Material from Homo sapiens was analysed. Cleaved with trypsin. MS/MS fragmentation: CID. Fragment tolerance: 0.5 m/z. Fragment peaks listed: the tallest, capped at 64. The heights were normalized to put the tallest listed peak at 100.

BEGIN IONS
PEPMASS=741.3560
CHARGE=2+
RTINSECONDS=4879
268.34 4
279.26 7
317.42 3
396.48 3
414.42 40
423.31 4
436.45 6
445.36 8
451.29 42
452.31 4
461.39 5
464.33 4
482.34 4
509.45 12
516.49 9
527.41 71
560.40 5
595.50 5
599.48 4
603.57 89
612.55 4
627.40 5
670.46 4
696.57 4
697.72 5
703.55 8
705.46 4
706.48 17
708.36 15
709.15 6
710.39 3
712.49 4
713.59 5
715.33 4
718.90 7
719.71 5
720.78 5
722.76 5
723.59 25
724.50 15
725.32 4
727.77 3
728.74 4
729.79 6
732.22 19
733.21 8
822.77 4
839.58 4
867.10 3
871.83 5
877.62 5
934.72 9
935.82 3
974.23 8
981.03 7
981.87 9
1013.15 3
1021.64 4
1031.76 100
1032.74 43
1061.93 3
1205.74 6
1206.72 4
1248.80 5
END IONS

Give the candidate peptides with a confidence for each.
FEC(pam)PPNYVQVSK
Certainty: 90%

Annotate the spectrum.
a3 (423.31), b3 (451.29), b3+i (452.31), y4 (461.39), y9²⁺ (516.49), y5 (560.40), y10²⁺ (603.57), b5-H2O (627.40), y6-H2O (705.46), y6-NH3 (706.48), y6 (723.59), y6+i (724.50), precursor-H2O²⁺ (732.22), y8 (934.72), y8+i (935.82), b8 (1021.64), y9 (1031.76), y9+i (1032.74), y10 (1205.74), y10+i (1206.72), b10 (1248.80)

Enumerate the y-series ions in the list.
y4, y5, y6, y8, y9 and y10.

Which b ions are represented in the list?
b3, b8 and b10.